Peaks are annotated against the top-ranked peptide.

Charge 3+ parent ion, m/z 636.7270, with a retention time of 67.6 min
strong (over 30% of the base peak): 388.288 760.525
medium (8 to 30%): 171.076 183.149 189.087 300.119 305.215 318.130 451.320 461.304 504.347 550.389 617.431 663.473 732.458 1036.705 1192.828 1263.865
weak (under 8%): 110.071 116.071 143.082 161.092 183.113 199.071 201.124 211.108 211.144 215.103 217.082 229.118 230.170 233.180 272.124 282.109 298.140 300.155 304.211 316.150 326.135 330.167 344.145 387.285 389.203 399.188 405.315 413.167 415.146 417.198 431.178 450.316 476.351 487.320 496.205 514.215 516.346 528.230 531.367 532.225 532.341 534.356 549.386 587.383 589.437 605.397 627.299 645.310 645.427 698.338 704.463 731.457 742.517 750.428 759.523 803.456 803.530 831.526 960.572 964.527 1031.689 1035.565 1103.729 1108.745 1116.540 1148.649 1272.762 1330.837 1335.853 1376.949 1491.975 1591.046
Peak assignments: {"y1": 451.32, "y2": 550.39, "y3": 663.47, "y4": 760.53, "y5": 1192.83, "y6": 1263.87, "y7": 1376.95, "y8": 1491.98, "y9": 1591.05, "b2": 189.09, "b3": 318.13, "b4": 417.20, "b5": 532.23, "b6": 645.31, "b8": 1148.65, "y4-18": 742.52, "b2-18": 171.08, "b3-18": 300.12, "b4-18": 399.19, "b5-18": 514.22, "b6-18": 627.30, "b7-18": 698.34, "a2": 161.09, "a4": 389.20, "int. PL-28": 183.15, "int. SE-18": 199.07, "int. EV-28": 201.12, "int. EV-18": 211.11, "int. PL": 211.14, "int. VD": 215.10, "int. SE": 217.08, "int. EV": 229.12, "int. SEV-18": 298.14, "int. DLA": 300.16, "int. SEV": 316.15, "int. EVD-18": 326.14, "int. EVD": 344.15, "int. SEVD": 431.18, "int. AK(+304.21)-28": 476.35, "int. AK(+304.21)": 504.35, "int. LAK(+304.21)": 617.43, "int. DLAK(+304.21)": 732.46, "cleaved tag": 305.22}
Peptide matches:
  TSEVDLAK(+304.21)PLVK(+304.21): 99%
Mods: a TMTpro tag on K8 and a TMTpro tag on K12 | Molecular formula: C74[13C]14H152N16[15N]4O25 | Calculated mass: 1907.1589 Da | Intensity explained: 75% | Bond coverage: 10 of 11 | Protein: Programmed cell death 6-interacting protein (Pdcd6ip, Q9QZA2) | Protein's organism: Rattus norvegicus | Neutral mass: 1907.159 Da | Stretches of unproven order: T1-S2

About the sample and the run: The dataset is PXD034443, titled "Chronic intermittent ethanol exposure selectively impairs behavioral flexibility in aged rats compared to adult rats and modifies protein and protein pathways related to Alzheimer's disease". The origin of the sample is Rattus norvegicus. Conditions of this sample: material: hippocampus; time: young adult (8 weeks old at start); tmt mix: ethanol gavage and water gavage rats; fraction: 2. Protein digestion was performed with trypsin. Measured on Q Exactive HF.